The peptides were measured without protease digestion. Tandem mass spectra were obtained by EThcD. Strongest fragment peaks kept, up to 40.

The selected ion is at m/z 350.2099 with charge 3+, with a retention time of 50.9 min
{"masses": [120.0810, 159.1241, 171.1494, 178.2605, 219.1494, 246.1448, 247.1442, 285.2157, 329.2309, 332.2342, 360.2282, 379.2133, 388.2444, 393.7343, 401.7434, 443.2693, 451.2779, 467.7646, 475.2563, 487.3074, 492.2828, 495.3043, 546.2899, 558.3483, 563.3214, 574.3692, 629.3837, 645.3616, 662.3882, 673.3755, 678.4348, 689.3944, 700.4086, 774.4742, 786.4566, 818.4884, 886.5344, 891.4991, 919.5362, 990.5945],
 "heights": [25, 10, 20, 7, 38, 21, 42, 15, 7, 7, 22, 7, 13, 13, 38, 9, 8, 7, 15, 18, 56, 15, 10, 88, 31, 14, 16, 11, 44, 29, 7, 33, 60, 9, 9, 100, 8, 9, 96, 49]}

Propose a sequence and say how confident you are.
FVIDAVRTK
P(correct): 0.99
Alternatives: none

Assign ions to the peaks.
c7	818.4884
c8	919.5362
z5	558.3483
c4	492.2828
c6	662.3882
b2	247.1442
y7++	401.7434
a2	219.1494
y6	689.3944
c5	563.3214
z6	673.3755
Imm-F	120.0810
b3	360.2282
z4	487.3074
b4	475.2563
y5	574.3692
z7++	393.7343
z3	388.2444
b6	645.3616
b5	546.2899
z8++	443.2693
z7	786.4566
y8++	451.2779
z8+H	886.5344
a3	332.2342

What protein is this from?
Eukaryotic translation initiation factor 3 subunit M (EIF3M, Q7L2H7), residues 311 to 319.

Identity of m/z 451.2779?
m/z 451.2779 represents y8++, namely the last 8 residues (VIDAVRTK), charge 2+.

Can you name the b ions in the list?
b2, b3, b4, b5 and b6.

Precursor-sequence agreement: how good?
theoretical_mz=350.2098; error=+0.2 ppm.